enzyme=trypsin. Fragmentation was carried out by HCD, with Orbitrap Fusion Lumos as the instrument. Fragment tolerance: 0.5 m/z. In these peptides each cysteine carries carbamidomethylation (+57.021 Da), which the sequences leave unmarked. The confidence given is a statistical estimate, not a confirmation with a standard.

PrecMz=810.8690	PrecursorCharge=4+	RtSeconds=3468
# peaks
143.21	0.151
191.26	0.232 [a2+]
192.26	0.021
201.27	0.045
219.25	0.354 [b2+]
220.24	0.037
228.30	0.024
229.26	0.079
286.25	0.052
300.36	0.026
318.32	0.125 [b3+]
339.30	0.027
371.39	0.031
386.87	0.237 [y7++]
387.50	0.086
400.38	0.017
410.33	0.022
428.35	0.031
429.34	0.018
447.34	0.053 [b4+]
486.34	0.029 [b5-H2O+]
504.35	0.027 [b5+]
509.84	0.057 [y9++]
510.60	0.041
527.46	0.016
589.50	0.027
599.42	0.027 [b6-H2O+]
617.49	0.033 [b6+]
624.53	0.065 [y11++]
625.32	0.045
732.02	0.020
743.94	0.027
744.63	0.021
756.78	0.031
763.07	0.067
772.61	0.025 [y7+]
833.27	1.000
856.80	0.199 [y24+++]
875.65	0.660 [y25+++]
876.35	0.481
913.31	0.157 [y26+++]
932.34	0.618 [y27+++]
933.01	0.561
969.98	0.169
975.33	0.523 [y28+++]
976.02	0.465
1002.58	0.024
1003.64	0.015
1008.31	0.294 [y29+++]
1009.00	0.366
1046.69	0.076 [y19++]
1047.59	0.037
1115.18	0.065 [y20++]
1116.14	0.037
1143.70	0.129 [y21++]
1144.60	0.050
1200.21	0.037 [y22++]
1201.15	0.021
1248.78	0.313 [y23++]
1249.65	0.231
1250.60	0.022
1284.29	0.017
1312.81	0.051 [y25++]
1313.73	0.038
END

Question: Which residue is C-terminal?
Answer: It is arginine (R).

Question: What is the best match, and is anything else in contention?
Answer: SMVEGLGAPLGHEGEEGEVDNDMDSPGSLRR (99%)

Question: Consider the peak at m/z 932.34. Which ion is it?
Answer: The ion y27+++ accounts for m/z 932.34: the last 27 residues (GLGAPLGHEGEEGEVDNDMDSPGSLRR), charge 3+.

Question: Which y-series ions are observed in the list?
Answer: y7, y9, y11, y19, y20, y21, y22, y23, y24, y25, y26, y27, y28 and y29.

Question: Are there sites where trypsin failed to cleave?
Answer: Missed cleavage count: 1; located after R30.